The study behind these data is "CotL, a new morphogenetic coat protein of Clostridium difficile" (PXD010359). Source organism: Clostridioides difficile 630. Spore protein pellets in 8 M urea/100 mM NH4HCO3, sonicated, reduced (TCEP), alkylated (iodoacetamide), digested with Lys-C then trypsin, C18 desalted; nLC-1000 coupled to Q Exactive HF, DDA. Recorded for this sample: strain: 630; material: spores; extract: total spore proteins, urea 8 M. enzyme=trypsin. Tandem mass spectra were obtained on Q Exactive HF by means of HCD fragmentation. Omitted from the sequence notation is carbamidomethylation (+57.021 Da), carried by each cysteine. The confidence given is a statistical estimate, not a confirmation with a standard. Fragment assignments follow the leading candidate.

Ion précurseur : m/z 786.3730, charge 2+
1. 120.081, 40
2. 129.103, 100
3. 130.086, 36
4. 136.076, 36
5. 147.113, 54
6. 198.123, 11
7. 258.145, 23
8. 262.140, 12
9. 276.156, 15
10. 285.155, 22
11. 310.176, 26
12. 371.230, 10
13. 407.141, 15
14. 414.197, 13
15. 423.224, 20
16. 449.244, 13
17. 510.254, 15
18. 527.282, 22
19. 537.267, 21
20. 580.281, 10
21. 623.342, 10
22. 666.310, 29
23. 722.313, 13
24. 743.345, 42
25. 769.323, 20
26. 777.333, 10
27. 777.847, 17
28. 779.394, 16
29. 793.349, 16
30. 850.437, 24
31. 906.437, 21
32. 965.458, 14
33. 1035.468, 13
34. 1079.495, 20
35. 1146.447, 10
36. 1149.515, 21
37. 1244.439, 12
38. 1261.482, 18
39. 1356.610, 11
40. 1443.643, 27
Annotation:
mz,ion
120.081,immonium F
129.103,y1-18
130.086,y1-17
136.076,immonium Y
147.113,y1
198.123,b2-18
258.145,y2-18
276.156,y2
414.197,NDAI internal
423.224,y3
537.267,y4
666.310,y5
722.313,b6
779.394,y6
793.349,b7
850.437,y7
906.437,b8
965.458,y8
1035.468,b9
1079.495,y9
1149.515,b10
1356.610,y11
1443.643,y12
Call: KSNYNDAIENFEK (99%)
PTMs: none
Elemental formula: C68H102N18O25
Matched intensity: 68%
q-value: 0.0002
Protein's organism: Clostridioides difficile